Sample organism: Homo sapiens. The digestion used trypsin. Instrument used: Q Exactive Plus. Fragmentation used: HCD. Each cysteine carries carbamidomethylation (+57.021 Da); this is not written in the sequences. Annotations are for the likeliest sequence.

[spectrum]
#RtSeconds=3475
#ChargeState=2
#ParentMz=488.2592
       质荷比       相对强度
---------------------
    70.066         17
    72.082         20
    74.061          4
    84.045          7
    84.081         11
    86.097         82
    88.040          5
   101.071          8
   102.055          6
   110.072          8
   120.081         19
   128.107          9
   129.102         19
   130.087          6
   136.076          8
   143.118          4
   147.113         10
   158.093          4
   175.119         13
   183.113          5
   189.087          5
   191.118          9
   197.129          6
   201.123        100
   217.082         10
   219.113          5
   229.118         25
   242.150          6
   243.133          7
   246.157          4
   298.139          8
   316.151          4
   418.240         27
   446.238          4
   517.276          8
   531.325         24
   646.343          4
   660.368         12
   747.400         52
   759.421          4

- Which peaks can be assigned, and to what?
  175.119 = y1 | 418.240 = y4 | 531.325 = y5 | 660.368 = y6 | 747.400 = y7 | 229.118 = b2 | 316.151 = b3 | 158.093 = y1-NH3 | 298.139 = b3-H2O | 88.040 = a1 | 201.123 = a2 | 189.087 = internal SE-CO | 217.082 = internal SE | 243.133 = internal EL | 72.082 = imm(V) | 84.045 = imm(E-H2O) | 86.097 = imm(L/I) | 102.055 = imm(E)

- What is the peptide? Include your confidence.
  DLSELGSVR
Chance of being right: 0.99
Close rivals: none

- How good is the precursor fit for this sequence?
  Taking 488.2589 as the calculated m/z, the error equals +0.6 ppm.

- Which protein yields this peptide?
  Plectin (PLEC, Q15149), residues 3477 to 3485.